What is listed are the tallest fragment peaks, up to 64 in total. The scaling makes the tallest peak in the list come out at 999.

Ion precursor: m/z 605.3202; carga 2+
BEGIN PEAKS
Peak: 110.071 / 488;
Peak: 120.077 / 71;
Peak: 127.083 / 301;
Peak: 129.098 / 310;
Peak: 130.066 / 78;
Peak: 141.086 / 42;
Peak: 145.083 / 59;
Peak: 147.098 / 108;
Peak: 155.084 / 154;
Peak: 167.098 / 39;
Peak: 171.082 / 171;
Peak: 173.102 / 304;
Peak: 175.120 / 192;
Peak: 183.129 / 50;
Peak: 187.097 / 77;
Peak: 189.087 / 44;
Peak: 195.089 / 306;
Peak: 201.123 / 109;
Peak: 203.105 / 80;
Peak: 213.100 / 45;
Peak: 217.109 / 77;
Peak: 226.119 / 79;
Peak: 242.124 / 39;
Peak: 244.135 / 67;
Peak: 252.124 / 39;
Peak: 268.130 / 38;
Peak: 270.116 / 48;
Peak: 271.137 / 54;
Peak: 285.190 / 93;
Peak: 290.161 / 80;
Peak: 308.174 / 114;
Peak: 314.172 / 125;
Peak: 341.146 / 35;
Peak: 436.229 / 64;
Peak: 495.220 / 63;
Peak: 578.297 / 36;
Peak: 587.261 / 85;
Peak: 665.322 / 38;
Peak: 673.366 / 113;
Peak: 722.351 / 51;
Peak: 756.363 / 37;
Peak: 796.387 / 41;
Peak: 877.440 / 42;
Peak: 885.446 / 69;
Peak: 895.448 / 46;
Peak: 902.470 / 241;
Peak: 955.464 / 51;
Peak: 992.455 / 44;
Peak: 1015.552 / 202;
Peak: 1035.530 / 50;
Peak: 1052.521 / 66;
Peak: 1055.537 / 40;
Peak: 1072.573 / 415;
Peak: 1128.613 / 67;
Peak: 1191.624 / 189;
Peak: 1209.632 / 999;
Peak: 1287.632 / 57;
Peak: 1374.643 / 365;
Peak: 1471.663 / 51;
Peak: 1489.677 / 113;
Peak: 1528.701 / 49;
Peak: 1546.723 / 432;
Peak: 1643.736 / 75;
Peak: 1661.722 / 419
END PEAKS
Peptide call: HGIQTGAGVVDR
Probability: 99%
Molecular formula: C50H84N18O17
Calculated monoisotopic mass: 1208.6262 Da
Error: -0.3 ppm
Bond coverage: 7 of 11
Precursor neutral mass: 1208.626 Da
Order not fixed by the main ion series: G6-G8, V9-D11
Interpreted peaks:
BEGIN PEAKS
Peak: 110.071 / 488 <imm(H)>;
Peak: 120.077 / 71 <none>;
Peak: 127.083 / 301 <none>;
Peak: 129.098 / 310 <none>;
Peak: 130.066 / 78 <none>;
Peak: 141.086 / 42 <none>;
Peak: 145.083 / 59 <none>;
Peak: 147.098 / 108 <none>;
Peak: 155.084 / 154 <none>;
Peak: 167.098 / 39 <none>;
Peak: 171.082 / 171 <none>;
Peak: 173.102 / 304 <none>;
Peak: 175.120 / 192 <y1>;
Peak: 183.129 / 50 <none>;
Peak: 187.097 / 77 <none>;
Peak: 189.087 / 44 <none>;
Peak: 195.089 / 306 <b2>;
Peak: 201.123 / 109 <none>;
Peak: 203.105 / 80 <none>;
Peak: 213.100 / 45 <none>;
Peak: 217.109 / 77 <none>;
Peak: 226.119 / 79 <none>;
Peak: 242.124 / 39 <none>;
Peak: 244.135 / 67 <none>;
Peak: 252.124 / 39 <none>;
Peak: 268.130 / 38 <none>;
Peak: 270.116 / 48 <none>;
Peak: 271.137 / 54 <none>;
Peak: 285.190 / 93 <none>;
Peak: 290.161 / 80 <b3-H2O>;
Peak: 308.174 / 114 <b3>;
Peak: 314.172 / 125 <internal VVD>;
Peak: 341.146 / 35 <none>;
Peak: 436.229 / 64 <b4>;
Peak: 495.220 / 63 <none>;
Peak: 578.297 / 36 <none>;
Peak: 587.261 / 85 <none>;
Peak: 665.322 / 38 <none>;
Peak: 673.366 / 113 <y7>;
Peak: 722.351 / 51 <b8>;
Peak: 756.363 / 37 <none>;
Peak: 796.387 / 41 <none>;
Peak: 877.440 / 42 <none>;
Peak: 885.446 / 69 <y9-NH3>;
Peak: 895.448 / 46 <none>;
Peak: 902.470 / 241 <y9>;
Peak: 955.464 / 51 <none>;
Peak: 992.455 / 44 <none>;
Peak: 1015.552 / 202 <y10>;
Peak: 1035.530 / 50 <b11>;
Peak: 1052.521 / 66 <none>;
Peak: 1055.537 / 40 <y11-NH3>;
Peak: 1072.573 / 415 <y11>;
Peak: 1128.613 / 67 <none>;
Peak: 1191.624 / 189 <none>;
Peak: 1209.632 / 999 <p>;
Peak: 1287.632 / 57 <none>;
Peak: 1374.643 / 365 <none>;
Peak: 1471.663 / 51 <none>;
Peak: 1489.677 / 113 <none>;
Peak: 1528.701 / 49 <none>;
Peak: 1546.723 / 432 <none>;
Peak: 1643.736 / 75 <none>;
Peak: 1661.722 / 419 <none>
END PEAKS

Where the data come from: Digestion enzyme: trypsin.